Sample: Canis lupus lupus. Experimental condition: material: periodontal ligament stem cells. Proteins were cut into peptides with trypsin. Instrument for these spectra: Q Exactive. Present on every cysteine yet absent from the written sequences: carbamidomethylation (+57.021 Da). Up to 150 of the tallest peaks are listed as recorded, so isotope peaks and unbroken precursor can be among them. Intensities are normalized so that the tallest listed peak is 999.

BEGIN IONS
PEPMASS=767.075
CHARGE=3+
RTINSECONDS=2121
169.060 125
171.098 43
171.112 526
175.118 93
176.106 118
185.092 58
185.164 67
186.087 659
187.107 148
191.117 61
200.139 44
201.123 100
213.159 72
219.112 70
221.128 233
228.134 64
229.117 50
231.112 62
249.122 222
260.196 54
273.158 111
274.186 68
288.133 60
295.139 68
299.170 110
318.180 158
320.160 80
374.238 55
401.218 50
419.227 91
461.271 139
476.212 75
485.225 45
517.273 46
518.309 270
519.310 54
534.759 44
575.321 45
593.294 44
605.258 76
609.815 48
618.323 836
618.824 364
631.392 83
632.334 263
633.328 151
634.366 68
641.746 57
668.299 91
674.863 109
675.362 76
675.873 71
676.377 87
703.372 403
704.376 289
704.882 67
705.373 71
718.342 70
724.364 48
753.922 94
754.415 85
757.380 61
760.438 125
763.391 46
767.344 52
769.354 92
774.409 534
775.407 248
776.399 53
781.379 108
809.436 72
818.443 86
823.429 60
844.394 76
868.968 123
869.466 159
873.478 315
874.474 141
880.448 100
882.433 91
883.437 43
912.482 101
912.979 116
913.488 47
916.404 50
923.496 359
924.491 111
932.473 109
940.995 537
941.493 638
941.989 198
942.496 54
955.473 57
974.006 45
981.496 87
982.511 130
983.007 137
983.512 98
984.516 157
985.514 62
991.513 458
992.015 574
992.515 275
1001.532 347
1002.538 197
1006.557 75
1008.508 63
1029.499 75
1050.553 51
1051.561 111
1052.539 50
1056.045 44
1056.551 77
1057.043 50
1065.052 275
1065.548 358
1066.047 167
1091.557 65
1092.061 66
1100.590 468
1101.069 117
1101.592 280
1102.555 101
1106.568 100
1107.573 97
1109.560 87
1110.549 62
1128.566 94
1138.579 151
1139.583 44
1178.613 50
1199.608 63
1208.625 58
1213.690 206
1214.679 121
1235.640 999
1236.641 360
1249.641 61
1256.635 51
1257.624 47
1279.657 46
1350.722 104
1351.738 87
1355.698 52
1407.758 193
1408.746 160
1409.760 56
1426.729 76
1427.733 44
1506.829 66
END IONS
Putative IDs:
  VAFTGSTEVGHLVQVAAGNSNLK: 0.99
Modifications: none | Monoisotopic mass: 2298.1968 Da | Cleavages seen: 18 of 22 | Order not fixed by the main ion series: V1-A2, G10-H11, G18-N19, L22-K23
Peak identities: 260.196 y2+, 374.238 y3+, 461.271 y4+, 632.334 y6+, 703.372 y7+, 774.409 y8+, 873.478 y9+, 1001.532 y10+, 1213.690 y12+, 1407.758 y14+, 1506.829 y15+, 753.922 y15++, 818.443 y16++, 868.968 y17++, 912.482 y18++, 940.995 y19++, 991.513 y20++, 1065.052 y21++, 171.112 b2+, 318.180 b3+, 419.227 b4+, 1199.608 b12+, 1426.729 b14+, 757.380 y8-NH3+, 984.516 y10-NH3+, 809.436 y16-H2O++, 932.473 y19-NH3++, 982.511 y20-H2O++, 1056.045 y21-H2O++, 1091.557 y22-H2O++, 401.218 b4-H2O+, 534.759 b11-H2O++, 185.164 internal LV-CO, 191.117 internal AF-CO, 200.139 internal VQ-CO, 201.123 internal EV-CO, 213.159 internal LV, 219.112 internal AF, 221.128 internal FT-CO, 228.134 internal VQ, 229.117 internal EV, 231.112 internal FT-H2O, 249.122 internal FT, 299.170 internal QVA, 320.160 internal AFT, 704.376 y7+ 13C, 705.373 y7+ 13C2, 775.407 y8+ 13C, 869.466 y17++ 13C, 874.474 y9+ 13C, 912.979 y18++ 13C, 913.488 y18++ 13C2, 941.493 y19++ 13C, 941.989 y19++ 13C2, 942.496 y19++ 13C3, 983.007 y20-H2O++ 13C, 983.512 y20-H2O++ 13C2, 985.514 y10-NH3+ 13C, 992.015 y20++ 13C, 992.515 y20++ 13C2, 1002.538 y10+ 13C, 1056.551 y21-H2O++ 13C, 1065.548 y21++ 13C, 1066.047 y21++ 13C2, 1092.061 y22-H2O++ 13C, 1427.733 b14+ 13C